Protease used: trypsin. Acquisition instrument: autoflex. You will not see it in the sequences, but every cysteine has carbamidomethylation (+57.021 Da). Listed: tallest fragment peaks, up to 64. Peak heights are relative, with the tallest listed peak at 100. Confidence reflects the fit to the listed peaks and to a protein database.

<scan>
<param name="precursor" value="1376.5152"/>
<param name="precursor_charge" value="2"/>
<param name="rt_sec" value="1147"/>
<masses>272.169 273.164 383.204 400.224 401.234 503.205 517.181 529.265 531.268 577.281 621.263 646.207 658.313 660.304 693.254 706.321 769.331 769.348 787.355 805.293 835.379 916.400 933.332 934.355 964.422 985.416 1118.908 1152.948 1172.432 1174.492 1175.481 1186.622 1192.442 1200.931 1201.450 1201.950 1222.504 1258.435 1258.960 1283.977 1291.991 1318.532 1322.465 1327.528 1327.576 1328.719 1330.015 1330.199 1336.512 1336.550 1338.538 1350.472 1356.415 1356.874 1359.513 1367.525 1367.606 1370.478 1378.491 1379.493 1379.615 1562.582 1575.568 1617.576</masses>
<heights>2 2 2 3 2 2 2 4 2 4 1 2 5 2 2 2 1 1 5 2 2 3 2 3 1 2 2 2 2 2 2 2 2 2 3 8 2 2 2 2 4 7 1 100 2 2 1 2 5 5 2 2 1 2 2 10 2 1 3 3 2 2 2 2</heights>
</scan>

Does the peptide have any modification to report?
Yes, record phosphorylation on S5.

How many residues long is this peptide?
The peptide has 21 residues.

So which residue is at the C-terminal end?
Residue: arginine (R).

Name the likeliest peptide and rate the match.
VHDRS(ph)EEEEEEEEEEEEEQPR [99%]

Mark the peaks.
y2 +PR 272.169 | y3 +Q 400.224 | y4 +E 529.265 | y5 +E 658.313 | y6 +E 787.355 | y7 +E 916.400 | y9 +EE 1174.492 | y18++ 1200.931 | y19++ +D 1258.435 | b7 933.332 | y3-NH3 383.204 | y6-H2O 769.348 | y18-NH3++ 1192.442 | b5-H3PO4 577.281 | b6-H3PO4 706.321 | b7-H3PO4 835.379 | b8-H3PO4 964.422 | b10-H3PO4 1222.504 | b13-H3PO4++ 805.293 | b15-H3PO4++ 934.355 | p-H3PO4++ 1327.528 | p-H2O++ 1367.525